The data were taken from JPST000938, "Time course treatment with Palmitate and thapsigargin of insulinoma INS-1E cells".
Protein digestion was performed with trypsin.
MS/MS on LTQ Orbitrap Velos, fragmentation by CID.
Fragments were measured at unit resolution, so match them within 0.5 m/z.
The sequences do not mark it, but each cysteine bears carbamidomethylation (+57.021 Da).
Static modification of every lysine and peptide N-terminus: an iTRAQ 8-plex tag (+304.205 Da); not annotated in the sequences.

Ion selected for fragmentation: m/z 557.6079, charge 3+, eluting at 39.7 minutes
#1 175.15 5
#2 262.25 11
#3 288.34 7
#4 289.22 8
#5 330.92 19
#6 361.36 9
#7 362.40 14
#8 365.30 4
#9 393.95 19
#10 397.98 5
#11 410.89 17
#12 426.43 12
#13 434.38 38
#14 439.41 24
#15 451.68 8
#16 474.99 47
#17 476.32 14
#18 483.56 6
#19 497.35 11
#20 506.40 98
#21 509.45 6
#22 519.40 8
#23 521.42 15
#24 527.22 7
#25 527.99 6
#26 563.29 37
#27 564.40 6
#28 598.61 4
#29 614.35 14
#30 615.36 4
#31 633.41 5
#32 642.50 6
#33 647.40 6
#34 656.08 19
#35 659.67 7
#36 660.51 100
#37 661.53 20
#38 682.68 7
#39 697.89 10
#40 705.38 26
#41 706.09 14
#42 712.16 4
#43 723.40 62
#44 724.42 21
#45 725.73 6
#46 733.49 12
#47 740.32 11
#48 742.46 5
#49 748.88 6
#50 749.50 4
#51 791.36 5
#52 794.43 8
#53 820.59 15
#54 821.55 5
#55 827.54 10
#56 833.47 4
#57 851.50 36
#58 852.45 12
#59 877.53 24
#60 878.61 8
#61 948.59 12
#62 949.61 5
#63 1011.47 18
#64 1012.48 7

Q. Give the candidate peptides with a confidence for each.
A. ELICGACSDVSR
Estimated probability: 99%

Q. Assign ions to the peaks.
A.
* 175.15 = y_1
* 262.25 = y_2
* 361.36 = y_3
* 476.32 = y_4
* 563.29 = y_5
* 723.40 = y_6
* 362.40 = y_6 2+
* 794.43 = y_7
* 397.98 = y_7 2+
* 851.50 = y_8
* 426.43 = y_8 2+
* 1011.47 = y_9
* 506.40 = y_9 2+
* 434.38 = b_1
* 660.51 = b_3
* 330.92 = b_3 2+
* 820.59 = b_4
* 410.89 = b_4 2+
* 877.53 = b_5
* 439.41 = b_5 2+
* 948.59 = b_6
* 474.99 = b_6 2+
* 598.61 = b_8 2+
* 656.08 = b_9 2+
* 748.88 = b_11 2+
* 833.47 = y_8-H2O
* 497.35 = y_9-H2O 2+
* 642.50 = b_3-H2O
* 519.40 = a_2
* 705.38 = b_10 2+ or y_6-H2O
* 564.40 = y_5 13C
* 661.53 = b_3 13C
* 724.42 = y_6 13C
* 821.55 = b_4 13C
* 852.45 = y_8 13C
* 878.61 = b_5 13C
* 949.61 = b_6 13C
* 1012.48 = y_9 13C

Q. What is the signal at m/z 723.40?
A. At m/z 723.40 the ion is y_6, which denotes the last 6 residues (CSDVSR), charge 1+.